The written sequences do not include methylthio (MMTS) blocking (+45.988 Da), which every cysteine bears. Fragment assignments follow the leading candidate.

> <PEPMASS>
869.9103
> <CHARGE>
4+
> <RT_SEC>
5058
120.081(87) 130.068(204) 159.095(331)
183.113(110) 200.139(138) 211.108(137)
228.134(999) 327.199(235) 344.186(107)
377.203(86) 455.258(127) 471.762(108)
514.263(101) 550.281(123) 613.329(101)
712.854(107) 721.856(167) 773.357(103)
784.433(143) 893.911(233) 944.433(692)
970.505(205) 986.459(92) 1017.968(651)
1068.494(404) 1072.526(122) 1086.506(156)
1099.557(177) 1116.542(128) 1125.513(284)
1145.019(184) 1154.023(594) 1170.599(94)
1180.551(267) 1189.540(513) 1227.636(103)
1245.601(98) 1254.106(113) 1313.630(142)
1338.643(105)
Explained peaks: 377.203 y3 +TEK; 514.263 y4 +H; 1072.526 y9; 1338.643 y11 +HE; 893.911 y15++; 944.433 y16++ +T; 1017.968 y17++ +F; 1068.494 y18++ +T; 1125.513 y19++ +N; 1154.023 y20++ +G; 1189.540 y21++ +A; 228.134 b2 +LN; 327.199 b3 +V; 455.258 b4 +Q; 784.433 b7 +KSN; 970.505 b8 +W; 1099.557 b9 +E; 550.281 b9++; 1170.599 b10 +A; 721.856 b13++ +GNT; 130.068 y2-NH3++; 1145.019 y20-H2O++; 211.108 b2-NH3; 712.854 b13-H2O++; 200.139 a2; 120.081 immonium F; 159.095 immonium W
What it could be:
1. LNVQKSNWEAGNTFTCSVLHEGLHNHHTEK [99%]
Precursor error: -0.8 ppm
Intensity explained: 82%
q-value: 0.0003
Observed mass: 3475.612 Da
Stretches of unproven order: L1-N2, K5-N7, C16-L19, H20-E21, G22-H26, T28-K30

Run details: For digestion, trypsin was used. Instrument of acquisition: LTQ Orbitrap Elite.